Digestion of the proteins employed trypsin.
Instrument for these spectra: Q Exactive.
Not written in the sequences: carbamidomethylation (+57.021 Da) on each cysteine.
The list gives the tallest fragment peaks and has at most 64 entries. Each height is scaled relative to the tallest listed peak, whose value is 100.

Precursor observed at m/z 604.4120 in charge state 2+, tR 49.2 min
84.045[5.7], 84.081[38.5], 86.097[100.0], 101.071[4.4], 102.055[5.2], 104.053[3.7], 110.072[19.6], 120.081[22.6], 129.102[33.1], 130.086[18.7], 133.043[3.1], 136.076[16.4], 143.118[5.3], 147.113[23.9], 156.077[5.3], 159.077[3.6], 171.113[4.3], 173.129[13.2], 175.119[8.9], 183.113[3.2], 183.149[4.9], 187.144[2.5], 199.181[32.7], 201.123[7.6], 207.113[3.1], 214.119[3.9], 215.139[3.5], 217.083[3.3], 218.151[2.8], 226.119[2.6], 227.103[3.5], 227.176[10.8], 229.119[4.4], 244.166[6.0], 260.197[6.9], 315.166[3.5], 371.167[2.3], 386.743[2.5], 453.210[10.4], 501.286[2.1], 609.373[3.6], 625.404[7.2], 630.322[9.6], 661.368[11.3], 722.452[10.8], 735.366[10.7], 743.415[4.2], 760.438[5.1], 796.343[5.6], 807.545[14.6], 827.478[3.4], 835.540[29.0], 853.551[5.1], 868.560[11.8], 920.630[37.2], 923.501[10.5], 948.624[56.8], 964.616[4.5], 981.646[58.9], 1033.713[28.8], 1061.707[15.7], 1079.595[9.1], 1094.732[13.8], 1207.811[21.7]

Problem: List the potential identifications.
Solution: LILERPLLIK 99%

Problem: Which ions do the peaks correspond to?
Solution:
immonium L/I	86.10
y8	981.65
b8	948.62
immonium K-NH3	84.08
a8	920.63
y1-H2O	129.10
a2	199.18
b7	835.54
a9	1033.71
y1	147.11
parent	1207.81
y1-NH3	130.09
b9	1061.71
a7	807.55
y9	1094.73
y7	868.56
b6	722.45
b2	227.18
b5	625.40
y2	260.20
immonium E-H2O	84.05
immonium E	102.06
y8-NH3	964.62